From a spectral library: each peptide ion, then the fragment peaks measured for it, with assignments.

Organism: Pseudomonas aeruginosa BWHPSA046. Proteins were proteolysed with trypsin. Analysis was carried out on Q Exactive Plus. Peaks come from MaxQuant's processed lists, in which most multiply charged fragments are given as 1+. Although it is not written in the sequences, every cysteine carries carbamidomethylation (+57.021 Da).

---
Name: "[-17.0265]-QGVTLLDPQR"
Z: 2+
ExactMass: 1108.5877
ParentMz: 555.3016
mzs: [84.0452, 84.0818, 86.0970, 87.0559, 101.0715, 102.0556, 110.0720, 115.0871, 120.0810, 125.5137, 127.0866, 129.1028, 130.0867, 136.0756, 143.1181, 147.1126, 155.0814, 159.0921, 171.0779, 171.1138, 173.1281, 175.1188, 183.1496, 187.1446, 189.0873, 197.1290, 199.1811, 200.1395, 201.1242, 215.1398, 217.0812, 227.1755, 229.1198, 239.1163, 260.1972, 268.1668, 280.1668, 326.1715, 343.1645, 351.1662, 361.2435, 369.1765, 383.2006, 400.2300, 411.2637, 417.2472, 434.2149, 436.2551, 464.2507, 482.2638, 515.2572, 536.2891, 557.3631, 587.3523, 628.3423, 727.4717, 732.4246, 736.4222, 739.4048, 741.4244, 824.4115, 842.4933, 913.4852, 955.5861]
intensities: [0.04, 0.08, 1.00, 0.05, 0.05, 0.07, 0.09, 0.02, 0.35, 0.02, 0.22, 0.05, 0.03, 0.25, 0.07, 0.06, 0.29, 0.02, 0.02, 0.06, 0.04, 0.13, 0.04, 0.06, 0.02, 0.02, 0.11, 0.02, 0.03, 0.04, 0.03, 0.04, 0.02, 0.05, 0.02, 0.04, 0.03, 0.03, 0.02, 0.27, 0.03, 0.15, 0.04, 0.45, 0.02, 0.04, 0.04, 0.03, 0.06, 0.04, 0.12, 0.02, 0.11, 0.07, 0.23, 0.08, 0.10, 0.02, 0.02, 0.09, 0.03, 0.20, 0.03, 0.06]
annotation: ["a1", null, "imm. L/I", null, "imm. Q", null, null, null, null, null, null, null, null, null, null, null, null, null, null, null, "internal-VT-CO", "y1", null, "internal-TL-CO", null, "internal-TL-H2O", "internal-LL-CO", null, "internal-VT", "internal-TL", null, "internal-LL", "internal-LD", null, null, null, null, "internal-LDP", null, "b4-H2O", null, "b4", "y3-NH3", "y3", null, null, null, null, "b5-H2O", "b5", "y4", null, null, null, "y5", null, null, null, null, "y6", null, null, null, null]
How sure: 99%

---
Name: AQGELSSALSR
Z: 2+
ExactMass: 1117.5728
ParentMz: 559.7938
mzs: [84.0451, 84.0816, 86.0969, 87.0561, 89.0714, 97.8346, 101.0715, 102.0556, 110.0713, 112.0871, 115.0869, 120.0809, 127.0868, 129.0661, 129.1025, 130.0652, 136.0756, 143.1176, 147.1130, 157.1083, 158.0924, 159.0768, 159.0907, 172.1078, 175.1188, 183.0760, 186.0867, 200.1027, 201.0863, 212.1026, 229.1293, 240.0983, 245.1720, 246.1556, 257.1252, 258.1087, 287.1336, 297.1186, 302.1933, 315.1301, 340.1619, 341.1450, 345.2217, 358.1726, 368.1554, 386.1660, 446.2688, 485.2466, 515.2681, 525.2434, 526.2263, 533.3038, 537.7834, 542.2695, 543.2537, 550.7875, 551.2802, 620.3369, 733.4157, 743.3792, 762.3829, 862.4575, 919.4829, 1030.4989]
intensities: [0.06, 0.08, 0.25, 0.04, 0.22, 0.03, 0.12, 0.04, 0.13, 0.04, 0.03, 0.16, 0.05, 0.06, 0.11, 0.03, 0.10, 0.03, 0.04, 0.04, 0.12, 0.03, 0.03, 0.06, 0.63, 0.20, 0.13, 0.35, 0.05, 0.03, 0.16, 0.03, 0.11, 1.00, 0.07, 0.04, 0.07, 0.08, 0.23, 0.17, 0.10, 0.05, 0.03, 0.10, 0.04, 0.14, 0.03, 0.07, 0.05, 0.09, 0.05, 0.10, 0.06, 0.28, 0.43, 0.04, 0.04, 0.36, 0.28, 0.03, 0.06, 0.07, 0.95, 0.03]
annotation: ["imm. E-H2O", null, "imm. L/I", null, null, null, "imm. Q", "imm. E", null, "imm. R-NH3", null, null, null, null, null, null, null, null, null, "y1-H2O", "y1-NH3", "internal-SA", null, "a2", "y1", "b2-NH3", "internal-QG", "b2", null, null, "a3", "b3-NH3", null, null, "b3", null, null, "internal-QGE-H2O", null, "internal-QGE", null, null, null, "a4", "b4-H2O", "b4", "y4", null, "y10-H2O++", null, null, "y5", null, null, null, "p-H2O++", "p-NH3++", "y6", "y7", null, null, "y8", "y9", null]
How sure: 99%

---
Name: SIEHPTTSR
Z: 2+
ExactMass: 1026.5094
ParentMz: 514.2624
mzs: [86.0969, 102.0555, 110.0716, 158.0935, 173.1285, 175.1188, 180.0768, 201.1228, 209.1031, 221.1034, 235.1186, 239.1131, 242.1499, 249.0983, 257.1609, 267.1092, 289.1640, 330.1681, 340.6778, 363.1958, 408.1880, 414.2048, 439.2310, 443.7182, 457.2450, 464.2486, 465.2404, 467.2250, 470.7484, 487.7387, 498.2997, 505.2515, 517.2736, 543.2847, 544.2764, 561.2986, 698.3573, 809.3919, 827.4016, 1027.5153]
intensities: [0.02, 0.01, 0.46, 0.01, 0.37, 0.08, 0.01, 0.14, 0.01, 0.06, 0.02, 0.02, 0.03, 0.08, 0.02, 0.17, 0.01, 0.02, 0.04, 0.01, 0.02, 0.06, 0.09, 0.01, 0.01, 0.03, 0.01, 0.11, 0.02, 0.02, 0.03, 0.01, 0.02, 0.03, 0.03, 1.00, 0.50, 0.08, 0.21, 0.57]
annotation: ["imm. L/I", "imm. E", "imm. H", "y1-NH3", "a2", "y1", null, "b2", null, null, "internal-HP", "internal-EH-CO", null, "internal-EH-H2O", null, "internal-EH", null, "b3", "y6-H2O++", "y3", null, "y7++", "a4", null, null, "y4", null, "b4", "y8++", null, null, "p-H2O++", null, "y5-H2O", "y5-NH3", "y5", "y6", "y7-H2O", "y7", "p"]
How sure: 99%

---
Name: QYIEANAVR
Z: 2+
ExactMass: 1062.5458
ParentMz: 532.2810
mzs: [74.0608, 83.0612, 84.0453, 84.0814, 86.0969, 87.0563, 91.0580, 101.0716, 102.0557, 110.0717, 120.0810, 127.0872, 129.1026, 136.0757, 158.0926, 166.0860, 167.0552, 175.1187, 178.0540, 181.1085, 194.0490, 201.1241, 215.1396, 221.0832, 225.0424, 239.0943, 243.1348, 246.1244, 246.1550, 247.1067, 253.0925, 264.1332, 274.1174, 274.1890, 292.1302, 299.0622, 313.1146, 345.2246, 369.1206, 387.2028, 388.1889, 458.2364, 459.2672, 463.7233, 475.1770, 495.7209, 496.2482, 515.2642, 530.3046, 540.2872, 545.2647, 560.2753, 641.3393, 642.3283, 659.3457, 692.3389, 772.4320, 805.3617, 810.4130, 938.1425, 999.4871, 1043.1317, 1045.5448, 1061.6119]
intensities: [0.04, 0.04, 0.10, 0.06, 1.00, 0.05, 0.03, 0.10, 0.09, 0.19, 0.15, 0.09, 0.10, 0.17, 0.05, 0.07, 0.14, 0.34, 0.10, 0.05, 0.05, 0.03, 0.05, 0.06, 0.17, 0.35, 0.09, 0.27, 0.04, 0.20, 0.18, 0.24, 0.23, 0.05, 0.08, 0.13, 0.04, 0.07, 0.06, 0.06, 0.07, 0.04, 0.14, 0.09, 0.03, 0.05, 0.08, 0.03, 0.43, 0.05, 0.06, 0.04, 0.03, 0.04, 0.88, 0.03, 0.79, 0.03, 0.30, 0.03, 0.45, 0.03, 0.85, 0.36]
annotation: [null, null, "imm. E-H2O", null, "imm. L/I", "imm. N", null, "a1", "imm. E", null, null, null, null, "imm. Y", "y1-NH3", null, null, "y1", null, null, null, null, "internal-IE-CO", null, null, null, "internal-IE", null, null, null, null, "a2", "b2-H2O", "y2", "b2", null, null, "y3", null, "b3-H2O", "b3-NH3", null, "y4", null, null, null, null, null, "y5", null, null, null, "y6-H2O", null, "y6", null, "y7", null, null, null, null, null, null, null]
How sure: 99%